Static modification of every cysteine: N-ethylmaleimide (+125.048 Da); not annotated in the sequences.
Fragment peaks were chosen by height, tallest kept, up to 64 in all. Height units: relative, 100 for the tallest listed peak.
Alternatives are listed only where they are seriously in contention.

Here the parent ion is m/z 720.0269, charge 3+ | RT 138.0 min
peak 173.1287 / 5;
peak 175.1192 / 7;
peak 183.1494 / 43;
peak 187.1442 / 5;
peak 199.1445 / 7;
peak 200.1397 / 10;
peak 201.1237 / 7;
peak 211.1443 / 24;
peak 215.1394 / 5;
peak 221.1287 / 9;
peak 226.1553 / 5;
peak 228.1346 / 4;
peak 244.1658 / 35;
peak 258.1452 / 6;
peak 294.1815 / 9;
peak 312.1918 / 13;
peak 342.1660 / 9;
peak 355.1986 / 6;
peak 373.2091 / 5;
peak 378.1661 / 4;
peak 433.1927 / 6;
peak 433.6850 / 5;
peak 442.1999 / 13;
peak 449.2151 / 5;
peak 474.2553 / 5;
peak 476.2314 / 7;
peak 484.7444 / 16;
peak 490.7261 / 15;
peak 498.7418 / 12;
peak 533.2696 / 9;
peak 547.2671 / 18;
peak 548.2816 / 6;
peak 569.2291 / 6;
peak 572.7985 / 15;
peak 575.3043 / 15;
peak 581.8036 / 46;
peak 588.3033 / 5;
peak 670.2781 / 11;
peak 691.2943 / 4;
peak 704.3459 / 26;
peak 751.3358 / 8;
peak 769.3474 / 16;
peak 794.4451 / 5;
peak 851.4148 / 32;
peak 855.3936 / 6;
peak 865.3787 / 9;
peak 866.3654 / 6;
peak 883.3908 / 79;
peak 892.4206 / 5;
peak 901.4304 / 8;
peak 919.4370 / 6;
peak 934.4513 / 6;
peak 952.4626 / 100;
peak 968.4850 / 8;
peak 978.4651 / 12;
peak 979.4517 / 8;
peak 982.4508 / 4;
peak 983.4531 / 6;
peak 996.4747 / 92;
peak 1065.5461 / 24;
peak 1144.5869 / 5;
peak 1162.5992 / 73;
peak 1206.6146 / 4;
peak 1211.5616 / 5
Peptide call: STNEHTVNIPITFETTEPK
Assignment confidence: 0.99
Mods: none; Calculated monoisotopic mass: 2157.0590 Da; Error: -0.0 ppm; Matched intensity: 86%; Bonds covered: 13 of 18; From protein: Muscle-specific protein 300 kDa, isoform G (Msp300, M9MRJ4); Species: Drosophila melanogaster; Precursor neutral mass: 2157.059 Da
Assigned peaks:
| m/z | ion |
|---|---|
| 173.1287 | TV-CO internal |
| 183.1494 | IP-CO internal |
| 187.1442 | IT-CO internal |
| 200.1397 | NI-CO internal |
| 201.1237 | TV internal |
| 211.1443 | IP internal |
| 215.1394 | IT internal |
| 226.1553 | y2-H2O |
| 228.1346 | NI internal |
| 244.1658 | y2 |
| 294.1815 | PIT-H2O internal |
| 312.1918 | PIT internal |
| 355.1986 | y3-H2O |
| 373.2091 | y3 |
| 378.1661 | TFE internal |
| 433.1927 | b8-H2O^2 |
| 433.6850 | b8-NH3^2 |
| 442.1999 | b8^2 |
| 474.2553 | y4 |
| 498.7418 | b9^2 |
| 547.2671 | b10^2 |
| 569.2291 | b5 |
| 572.7985 | y10-H2O^2 |
| 575.3043 | y5 |
| 581.8036 | y10^2 |
| 588.3033 | PITFE internal |
| 670.2781 | b6 |
| 704.3459 | y6 |
| 751.3358 | b7-H2O |
| 769.3474 | b7 |
| 851.4148 | y7 |
| 855.3936 | a8 |
| 865.3787 | b8-H2O |
| 866.3654 | b8-NH3 |
| 883.3908 | b8 |
| 934.4513 | y8-H2O |
| 952.4626 | y8 |
| 968.4850 | a9 |
| 978.4651 | b9-H2O |
| 979.4517 | b9-NH3 |
| 996.4747 | b9 |
| 1065.5461 | y9 |
| 1144.5869 | y10-H2O |
| 1162.5992 | y10 |
| 1206.6146 | b11 |

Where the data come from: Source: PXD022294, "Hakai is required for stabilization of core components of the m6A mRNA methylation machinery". Sample species: Drosophila melanogaster. Sample details: strain: S2R+; material: cells; genotype: control knockdown (lacZ dsRNA). The protein sample was treated with trypsin for digestion. Tandem mass spectra were obtained on Q Exactive Plus by means of HCD fragmentation.